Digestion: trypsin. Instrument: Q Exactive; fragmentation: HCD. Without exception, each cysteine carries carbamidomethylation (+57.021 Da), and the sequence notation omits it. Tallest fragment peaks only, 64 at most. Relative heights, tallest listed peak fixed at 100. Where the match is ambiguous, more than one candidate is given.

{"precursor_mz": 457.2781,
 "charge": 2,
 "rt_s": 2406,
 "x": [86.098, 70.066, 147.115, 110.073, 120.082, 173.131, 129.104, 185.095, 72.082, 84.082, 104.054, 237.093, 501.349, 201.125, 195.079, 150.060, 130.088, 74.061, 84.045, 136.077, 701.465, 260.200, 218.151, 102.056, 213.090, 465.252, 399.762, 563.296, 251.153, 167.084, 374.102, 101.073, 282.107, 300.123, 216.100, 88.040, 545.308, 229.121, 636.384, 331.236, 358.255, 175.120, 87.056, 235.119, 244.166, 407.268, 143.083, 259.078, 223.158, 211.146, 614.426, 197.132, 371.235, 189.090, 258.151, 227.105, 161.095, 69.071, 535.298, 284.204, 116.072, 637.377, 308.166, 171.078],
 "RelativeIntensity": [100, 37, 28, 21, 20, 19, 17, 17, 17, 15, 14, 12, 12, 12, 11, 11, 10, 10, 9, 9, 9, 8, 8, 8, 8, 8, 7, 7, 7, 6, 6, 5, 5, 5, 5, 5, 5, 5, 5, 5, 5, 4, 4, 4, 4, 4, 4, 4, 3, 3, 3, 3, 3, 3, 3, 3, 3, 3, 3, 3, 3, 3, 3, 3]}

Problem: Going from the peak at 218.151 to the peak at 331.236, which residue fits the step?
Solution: The difference is 113.085, which corresponds to leucine or isoleucine (L/I), residue mass 113.084.

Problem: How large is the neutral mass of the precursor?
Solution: By the relation M = (m/z − 1.00728) × 2, M is 912.542 Da.

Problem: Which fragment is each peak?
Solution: 147.115 -> y1, 218.151 -> y2, 331.236 -> y3, 501.349 -> y5, 614.426 -> y6, 701.465 -> y7, 399.762 -> y8^2, 213.090 -> b2, 300.123 -> b3, 129.104 -> y1-H2O, 130.088 -> y1-NH3, 201.125 -> y2-NH3, 195.079 -> b2-H2O, 282.107 -> b3-H2O, 88.040 -> a1, 185.095 -> a2, 371.235 -> internal-SLGI, 70.066 -> immonium P, 84.082 -> immonium K-NH3, 86.098 -> immonium L/I

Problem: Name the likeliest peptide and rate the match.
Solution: DPSLGIIAK
Posterior probability: 0.99
Not ruled out: nothing close

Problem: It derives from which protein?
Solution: Carnitine O-palmitoyltransferase 1, liver isoform (CPT1A, P50416), residues 78 to 86.

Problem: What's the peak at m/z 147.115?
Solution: For m/z 147.115, the assignment is y1: the last residue (K), charge 1+.

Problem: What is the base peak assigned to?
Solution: m/z 86.098 = immonium L/I; the immonium ion of leucine or isoleucine.

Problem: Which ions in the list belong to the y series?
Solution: y1, y2, y3, y5, y6, y7 and y8.